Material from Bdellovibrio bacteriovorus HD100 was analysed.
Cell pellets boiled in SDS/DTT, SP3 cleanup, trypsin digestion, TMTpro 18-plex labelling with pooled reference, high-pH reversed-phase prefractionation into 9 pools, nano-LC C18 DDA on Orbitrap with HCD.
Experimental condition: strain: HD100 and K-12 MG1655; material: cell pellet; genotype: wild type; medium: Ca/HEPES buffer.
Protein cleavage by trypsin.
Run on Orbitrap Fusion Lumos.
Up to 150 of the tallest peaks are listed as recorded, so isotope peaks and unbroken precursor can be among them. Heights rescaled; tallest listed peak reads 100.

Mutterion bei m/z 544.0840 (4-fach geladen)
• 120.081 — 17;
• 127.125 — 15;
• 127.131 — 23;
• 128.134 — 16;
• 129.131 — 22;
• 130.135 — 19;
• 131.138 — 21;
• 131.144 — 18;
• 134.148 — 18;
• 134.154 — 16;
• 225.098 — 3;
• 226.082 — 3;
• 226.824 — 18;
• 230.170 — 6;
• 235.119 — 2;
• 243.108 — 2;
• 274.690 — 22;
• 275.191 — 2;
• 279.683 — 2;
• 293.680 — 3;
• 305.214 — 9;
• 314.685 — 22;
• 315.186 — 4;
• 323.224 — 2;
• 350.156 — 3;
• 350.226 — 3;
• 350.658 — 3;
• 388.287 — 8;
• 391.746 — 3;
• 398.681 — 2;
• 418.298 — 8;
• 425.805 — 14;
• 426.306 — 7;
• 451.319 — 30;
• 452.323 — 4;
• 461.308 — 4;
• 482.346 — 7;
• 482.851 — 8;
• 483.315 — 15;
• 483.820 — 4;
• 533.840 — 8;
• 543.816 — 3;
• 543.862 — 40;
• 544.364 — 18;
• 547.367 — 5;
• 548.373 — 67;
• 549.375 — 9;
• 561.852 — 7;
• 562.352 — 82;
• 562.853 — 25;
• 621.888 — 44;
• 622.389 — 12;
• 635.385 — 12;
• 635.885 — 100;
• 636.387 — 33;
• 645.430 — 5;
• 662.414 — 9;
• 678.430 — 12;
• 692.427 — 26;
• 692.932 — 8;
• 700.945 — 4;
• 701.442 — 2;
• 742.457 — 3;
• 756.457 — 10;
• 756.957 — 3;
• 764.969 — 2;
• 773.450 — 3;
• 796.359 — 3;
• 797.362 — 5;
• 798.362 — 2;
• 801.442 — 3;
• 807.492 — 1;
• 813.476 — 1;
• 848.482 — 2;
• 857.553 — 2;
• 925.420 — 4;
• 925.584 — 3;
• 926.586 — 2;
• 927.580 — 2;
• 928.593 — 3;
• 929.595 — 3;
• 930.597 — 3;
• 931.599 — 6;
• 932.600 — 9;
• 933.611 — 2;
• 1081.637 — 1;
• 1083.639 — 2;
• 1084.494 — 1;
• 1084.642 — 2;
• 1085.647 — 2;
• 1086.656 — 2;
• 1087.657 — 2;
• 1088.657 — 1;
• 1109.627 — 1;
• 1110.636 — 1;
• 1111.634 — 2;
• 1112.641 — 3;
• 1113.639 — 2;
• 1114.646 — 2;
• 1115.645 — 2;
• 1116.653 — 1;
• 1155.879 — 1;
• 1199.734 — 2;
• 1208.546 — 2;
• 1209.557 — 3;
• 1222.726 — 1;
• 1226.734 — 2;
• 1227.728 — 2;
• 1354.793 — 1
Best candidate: (+304.21)-LK(+304.21)DTGFLQNPK(+304.21)
Confidence in the match: secure, 99%
Alternatives: none close
PTMs: a TMTpro tag on the N-terminus, a TMTpro tag on K2 and a TMTpro tag on K11; Elemental formula: C81[13C]21H168N18[15N]6O26; Calculated monoisotopic mass: 2172.3088 Da; Mass error: -0.9 ppm; Backbone bonds with an ion: 10 of 10; Protein's organism: Bdellovibrio bacteriovorus; Neutral mass: 2172.307 Da; Order not shown by the fragments: none
Marked peaks: 120.08 -> immonium F | 127.13 -> tag reporter | 127.13 -> tag reporter | 128.13 -> tag reporter | 129.13 -> tag reporter | 130.14 -> tag reporter | 131.14 -> tag reporter | 131.14 -> tag reporter | 134.15 -> tag reporter | 134.15 -> tag reporter | 243.11 -> internal QN | 274.69 -> y2++ | 275.19 -> y2++ M+1 | 305.21 -> intact tag | 418.30 -> b1 | 425.81 -> b2++ | 426.31 -> b2++ M+1 | 451.32 -> y1 | 452.32 -> y1 M+1 | 483.32 -> b3++ | 483.82 -> b3++ M+1 | 533.84 -> b4++ | 548.37 -> y2 | 549.38 -> y2 M+1 | 562.35 -> b5++ | 562.85 -> b5++ M+1 | 635.89 -> b6++ | 636.39 -> b6++ M+1 | 662.41 -> y3 | 692.43 -> b7++ | 692.93 -> b7++ M+1 | 756.46 -> b8++ | 756.96 -> b8++ M+1 | 773.45 -> y4-NH3 | 813.48 -> b9++